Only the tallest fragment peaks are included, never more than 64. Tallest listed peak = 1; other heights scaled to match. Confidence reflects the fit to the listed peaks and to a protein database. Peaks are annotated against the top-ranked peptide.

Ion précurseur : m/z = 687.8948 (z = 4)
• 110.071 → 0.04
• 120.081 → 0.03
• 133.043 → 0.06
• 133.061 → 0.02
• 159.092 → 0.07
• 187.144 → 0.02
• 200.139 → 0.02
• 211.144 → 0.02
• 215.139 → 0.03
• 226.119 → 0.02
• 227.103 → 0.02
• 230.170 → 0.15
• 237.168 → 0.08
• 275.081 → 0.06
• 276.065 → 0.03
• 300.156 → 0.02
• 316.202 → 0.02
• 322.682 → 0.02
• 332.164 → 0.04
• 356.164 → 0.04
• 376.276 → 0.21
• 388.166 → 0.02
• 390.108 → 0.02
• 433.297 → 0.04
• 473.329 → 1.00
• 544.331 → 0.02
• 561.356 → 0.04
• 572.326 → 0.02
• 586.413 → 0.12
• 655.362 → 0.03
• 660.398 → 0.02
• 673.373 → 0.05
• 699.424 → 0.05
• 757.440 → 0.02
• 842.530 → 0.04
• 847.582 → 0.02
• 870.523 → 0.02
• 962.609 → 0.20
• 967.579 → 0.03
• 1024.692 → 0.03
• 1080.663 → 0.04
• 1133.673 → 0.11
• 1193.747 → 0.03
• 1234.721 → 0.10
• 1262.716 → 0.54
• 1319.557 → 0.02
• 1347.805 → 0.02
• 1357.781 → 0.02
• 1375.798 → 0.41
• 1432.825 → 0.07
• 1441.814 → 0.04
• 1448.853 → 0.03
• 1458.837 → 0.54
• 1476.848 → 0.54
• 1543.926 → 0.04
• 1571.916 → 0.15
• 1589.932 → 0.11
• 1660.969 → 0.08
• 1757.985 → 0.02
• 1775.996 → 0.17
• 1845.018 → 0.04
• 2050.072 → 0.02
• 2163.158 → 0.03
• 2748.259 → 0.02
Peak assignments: 376.28 [y1 +K(+229.16)]; 473.33 [y2 +P]; 237.17 [y2 2+]; 586.41 [y3 +L]; 847.58 [b3 +(+229.16)-K(+229.16)FL]; 962.61 [b4 +D]; 1133.67 [b6 +GN]; 1262.72 [b7 +E]; 1375.80 [b8 +L]; 1476.85 [b9 +T]; 1589.93 [b10 +L]; 1660.97 [b11 +A]; 1776.00 [b12 +D]; 2050.07 [b14 +C(+57.02)N]; 2163.16 [b15 +L]; 1357.78 [b8-H2O]; 1458.84 [b9-H2O]; 1571.92 [b10-H2O]; 1757.99 [b12-H2O]; 1234.72 [a7]; 1347.81 [a8]; 1448.85 [a9]; 187.14 [internal LT-CO]; 211.14 [internal LP]; 215.14 [internal LT]; 275.08 [internal C(+57.02)N]; 276.07 [internal DC(+57.02)]; 300.16 [internal LAD]; 388.17 [internal C(+57.02)NL]; 390.11 [internal DC(+57.02)N]; 120.08 [immonium F]; 133.04 [immonium C(cam)]; 230.17 [intact tag]
Likeliest peptide: (+229.16)-K(+229.16)FLDGNELTLADC(+57.02)NLLPK(+229.16)
Probability: 99%
Competing matches: none
Molecular formula: C115[13C]12H209N26[15N]3O35S; Share of listed intensity explained: 83%; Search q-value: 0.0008; From protein: Chloride intracellular channel protein 1 (CLIC1, O00299); Protein positions: 166-183

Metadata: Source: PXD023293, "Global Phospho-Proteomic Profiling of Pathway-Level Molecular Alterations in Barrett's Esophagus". The specimen is from Homo sapiens. Experimental condition: material: esophageal biopsy; multiplexed: Barrett's esophagus, paired adjacent normal and non-Barrett's control biopsies. Proteins were digested with trypsin. Measurements were performed with Q Exactive HF-X as the instrument. The peak lists were processed by MaxQuant, which moves fragments of known charge to their 1+ m/z.